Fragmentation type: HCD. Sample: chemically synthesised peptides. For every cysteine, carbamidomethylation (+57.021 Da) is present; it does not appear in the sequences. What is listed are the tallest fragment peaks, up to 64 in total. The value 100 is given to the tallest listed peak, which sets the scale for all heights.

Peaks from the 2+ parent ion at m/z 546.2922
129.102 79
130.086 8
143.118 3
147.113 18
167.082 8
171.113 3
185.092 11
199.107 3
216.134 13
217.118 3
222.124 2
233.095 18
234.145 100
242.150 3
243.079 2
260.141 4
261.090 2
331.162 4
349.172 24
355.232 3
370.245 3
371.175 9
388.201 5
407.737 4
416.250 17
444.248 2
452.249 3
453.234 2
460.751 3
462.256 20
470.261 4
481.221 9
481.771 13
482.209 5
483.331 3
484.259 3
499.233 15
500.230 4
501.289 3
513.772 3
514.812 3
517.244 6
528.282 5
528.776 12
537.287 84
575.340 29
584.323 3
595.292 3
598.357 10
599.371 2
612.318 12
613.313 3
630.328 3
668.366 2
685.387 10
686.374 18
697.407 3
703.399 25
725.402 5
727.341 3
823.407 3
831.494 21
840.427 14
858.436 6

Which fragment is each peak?
y1 = 147.113 | y2 = 234.145 | y3 = 349.172 | y4 = 462.256 | y5 = 575.340 | y6 = 703.399 | y7 = 831.494 | y7 2+ = 416.250 | y8 2+ = 481.771 | b2 = 261.090 | b4 = 517.244 | b5 = 630.328 | b7 = 858.436 | y1-H2O = 129.102 | y1-NH3 = 130.086 | y2-H2O = 216.134 | y2-NH3 = 217.118 | y3-H2O = 331.162 | y4-H2O = 444.248 | y6-H2O = 685.387 | y6-NH3 = 686.374 | y7-NH3 2+ = 407.737 | b2-H2O = 243.079 | b3-H2O = 371.175 | b4-H2O = 499.233 | b5-H2O = 612.318 | b6-H2O = 725.402 | b7-H2O = 840.427 | a2 = 233.095 | p-H2O 2+ = 537.287 | int QL = 242.150 | int MK = 260.141 | int QLL = 355.232 | int KQL = 370.245 | int MKQ = 388.201 | int QLLD = 470.261 | int KQLL = 483.331 | int MKQL = 501.289

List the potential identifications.
EMKQLLDSK
Reliability: 0.99
Other contenders: none found